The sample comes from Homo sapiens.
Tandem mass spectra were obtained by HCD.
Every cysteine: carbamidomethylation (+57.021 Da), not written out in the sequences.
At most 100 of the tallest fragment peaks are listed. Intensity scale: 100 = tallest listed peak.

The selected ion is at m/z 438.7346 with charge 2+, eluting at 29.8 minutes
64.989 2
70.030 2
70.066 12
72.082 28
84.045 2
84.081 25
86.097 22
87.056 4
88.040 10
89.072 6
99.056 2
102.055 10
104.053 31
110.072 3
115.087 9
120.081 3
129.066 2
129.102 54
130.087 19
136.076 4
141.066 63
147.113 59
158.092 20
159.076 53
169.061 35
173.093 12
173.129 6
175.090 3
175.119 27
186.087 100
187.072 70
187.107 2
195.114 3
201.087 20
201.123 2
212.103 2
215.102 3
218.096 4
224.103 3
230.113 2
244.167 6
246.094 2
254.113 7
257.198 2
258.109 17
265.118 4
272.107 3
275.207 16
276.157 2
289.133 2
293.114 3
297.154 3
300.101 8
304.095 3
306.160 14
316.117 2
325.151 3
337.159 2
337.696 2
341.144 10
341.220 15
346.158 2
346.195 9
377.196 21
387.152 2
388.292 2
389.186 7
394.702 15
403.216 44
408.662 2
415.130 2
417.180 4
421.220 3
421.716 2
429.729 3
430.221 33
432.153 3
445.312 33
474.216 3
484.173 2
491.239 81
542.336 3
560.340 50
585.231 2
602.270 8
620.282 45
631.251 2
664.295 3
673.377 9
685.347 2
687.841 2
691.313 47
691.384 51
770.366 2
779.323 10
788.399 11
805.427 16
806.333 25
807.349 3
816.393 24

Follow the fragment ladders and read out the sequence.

For the precursor at m/z 438.7346 in charge state 2+, the neutral mass is 875.455 Da.

y series (read from the C-terminus; start 19.018, water plus a proton):
y1 147.113: +128.095 = K
y2 275.207: +128.094 = K
y3 388.292: +113.085 = L/I
y4 445.312: +57.020 = G
y5 560.340: +115.028 = D
y6 691.384: +131.044 = M
y7 805.427: +114.043 = N
Going from the last y ion to the whole peptide (MH+): 71.03 = A

b ions: N-terminus first, starting mass one proton (1.007):
b2 186.087: +185.080 = possibly A + N, or G + Q
b4 432.153: +246.066 = possibly D + M
b6 602.270: +170.117 = possibly A + V, or G + L/I
Going from the last b ion to the whole peptide (MH+ minus water): 256.18 = possibly K + K

ANMDGLKK is the matched peptide, and its calculated mass is 875.453 Da. Caveat: nothing in these steps tells L from I.

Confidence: almost certain, 99%
Fragment matches: 84.081 Imm-K-NH3, 86.097 Imm-L/I, 87.056 Imm-N, 88.040 Imm-D, 104.053 Imm-M, 129.102 y1-H2O, 130.087 y1-NH3, 147.113 y1, 158.092 a2, 169.061 b2-NH3, 186.087 b2, 257.198 y2-H2O, 275.207 y2, 289.133 a3, 300.101 b3-NH3, 304.095 int. MDG, 346.195 y6^2, 388.292 y3, 394.702 y7-NH3^2, 403.216 y7^2, 415.130 b4-NH3, 417.180 int. MDGL, 429.729 parent-H2O^2, 430.221 parent-NH3^2, 432.153 b4, 445.312 y4, 542.336 y5-H2O, 560.340 y5, 585.231 b6-NH3, 602.270 b6, 673.377 y6-H2O, 691.384 y6, 788.399 y7-NH3, 805.427 y7